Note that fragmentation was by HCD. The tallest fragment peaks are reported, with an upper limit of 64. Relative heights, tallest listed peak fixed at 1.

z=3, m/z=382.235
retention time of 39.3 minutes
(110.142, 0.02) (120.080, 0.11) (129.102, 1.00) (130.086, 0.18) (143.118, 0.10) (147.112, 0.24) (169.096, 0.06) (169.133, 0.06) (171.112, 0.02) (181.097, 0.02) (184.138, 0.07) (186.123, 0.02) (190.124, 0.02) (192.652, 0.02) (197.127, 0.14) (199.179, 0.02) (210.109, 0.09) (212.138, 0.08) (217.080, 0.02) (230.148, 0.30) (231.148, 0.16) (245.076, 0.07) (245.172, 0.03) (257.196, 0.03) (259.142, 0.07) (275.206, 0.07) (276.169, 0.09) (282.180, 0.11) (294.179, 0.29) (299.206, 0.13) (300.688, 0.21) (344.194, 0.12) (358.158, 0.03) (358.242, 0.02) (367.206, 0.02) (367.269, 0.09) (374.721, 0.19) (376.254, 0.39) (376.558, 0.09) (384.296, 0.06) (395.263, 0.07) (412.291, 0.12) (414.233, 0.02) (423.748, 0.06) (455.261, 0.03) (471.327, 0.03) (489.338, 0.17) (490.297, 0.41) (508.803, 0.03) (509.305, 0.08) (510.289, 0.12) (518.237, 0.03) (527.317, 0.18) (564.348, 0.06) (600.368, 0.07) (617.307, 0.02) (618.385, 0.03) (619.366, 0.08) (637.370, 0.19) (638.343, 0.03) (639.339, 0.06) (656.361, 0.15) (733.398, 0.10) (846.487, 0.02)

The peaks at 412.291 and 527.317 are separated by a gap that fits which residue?
The interval measures 115.026 and matches aspartate (D), residue mass 115.027.

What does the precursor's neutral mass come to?
1143.683 Da, found by subtracting 1.00728 from the m/z and multiplying the difference by 3.

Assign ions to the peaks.
y1 at 147.11, y2 at 275.21, y3 at 376.25, y4 at 489.34, y4²⁺ at 245.17, y5 at 618.39, y6 at 733.40, y6²⁺ at 367.21, y7 at 846.49, y7²⁺ at 423.75, y9²⁺ at 508.80, b2 at 186.12, b3 at 299.21, b4 at 412.29, b5 at 527.32, b6 at 656.36, y1-H2O at 129.10, y1-NH3 at 130.09, y2-H2O at 257.20, y3-H2O at 358.24, y4-H2O at 471.33, y5-H2O at 600.37, y5-H2O²⁺ at 300.69, b2-NH3 at 169.10, b3-NH3 at 282.18, b4-NH3 at 395.26, b5-H2O at 509.31, b5-NH3 at 510.29, b6-H2O at 638.34, b6-NH3 at 639.34, a4 at 384.30, precursor-NH3³⁺ at 376.56, internal-GL-CO at 143.12, internal-GL at 171.11, internal-TK-H2O at 212.14, internal-DE-CO at 217.08, internal-TK at 230.15, internal-DE at 245.08, internal-IDE at 358.16

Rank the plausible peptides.
* KGLIDEITKK	very strong

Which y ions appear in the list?
y1, y2, y3, y4, y5, y6, y7 and y9.